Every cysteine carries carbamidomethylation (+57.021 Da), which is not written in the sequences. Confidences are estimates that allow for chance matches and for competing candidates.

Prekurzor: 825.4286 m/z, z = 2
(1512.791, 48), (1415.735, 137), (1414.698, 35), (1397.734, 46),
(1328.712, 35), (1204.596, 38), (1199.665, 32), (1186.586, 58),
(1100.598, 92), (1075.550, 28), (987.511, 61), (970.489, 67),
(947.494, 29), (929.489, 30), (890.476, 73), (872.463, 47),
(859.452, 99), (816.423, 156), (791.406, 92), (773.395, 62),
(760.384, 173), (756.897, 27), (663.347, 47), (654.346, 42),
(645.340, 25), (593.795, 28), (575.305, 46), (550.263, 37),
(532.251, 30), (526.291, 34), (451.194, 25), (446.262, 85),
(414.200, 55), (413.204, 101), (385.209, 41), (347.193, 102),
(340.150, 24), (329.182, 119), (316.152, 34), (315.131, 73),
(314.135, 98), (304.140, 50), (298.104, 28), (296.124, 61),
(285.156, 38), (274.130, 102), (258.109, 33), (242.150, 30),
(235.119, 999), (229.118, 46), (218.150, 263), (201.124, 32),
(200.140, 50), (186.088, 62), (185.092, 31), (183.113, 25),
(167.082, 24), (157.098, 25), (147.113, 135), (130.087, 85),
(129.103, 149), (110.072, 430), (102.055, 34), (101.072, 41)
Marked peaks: b2 (235.119); H immonium (110.072); y2 (218.150); y7 (760.384); precursor-H2O++ (816.423); y1-H2O (129.103); y13 (1415.735); y1 (147.113); y3-H2O (329.182); y3 (347.193); internal PSEV (413.204); y8 (859.452); internal PSE (314.135); b7 (791.406); y10 (1100.598); y1-NH3 (130.087); y4 (446.262); internal GQE (315.131); b8 (890.476); y9-NH3 (970.489); internal GQ (186.088); b7-H2O (773.395); internal PSE-H2O (296.124); y9 (987.511); b11-H2O (1186.586); internal VGQE (414.200); y2-H2O (200.140); b3-H2O (304.140); y14 (1512.791); b6 (663.347); b8-H2O (872.463); y13-H2O (1397.734); y5 (575.305); internal EV (229.118); internal PSEVLQ (654.346); Q immonium (101.072); b11 (1204.596); internal QVG (285.156); b5 (550.263); y12 (1328.712); b13-H2O (1414.698); internal SEV (316.152); internal PSEVL (526.291); E immonium (102.055); internal QE (258.109); y11 (1199.665); y2-NH3 (201.124); internal PS (185.092); b5-H2O (532.251); b9-H2O (929.489); internal LQ (242.150); b9 (947.494); b10 (1075.550); b11-H2O++ (593.795); y14++ (756.897); b6-H2O (645.340); internal VG (157.098); b4 (451.194); internal PS-H2O (167.082)
Assignment: HPSEVLQVGQEVEAK, firm, 99%
Formula: C71H116N20O25
Calculated mass: 1648.8420 Da
Mass error: +0.4 ppm
Matched intensity: 96%
Bonds covered: 14 of 14
Observed mass: 1648.843 Da

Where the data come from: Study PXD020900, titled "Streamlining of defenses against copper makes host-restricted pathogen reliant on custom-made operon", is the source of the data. The biological material was derived from Bordetella bronchiseptica. Recorded for this sample: material: cells; medium: Stainer-Scholte medium. Proteolysis: trypsin. Note that the instrument was Q Exactive.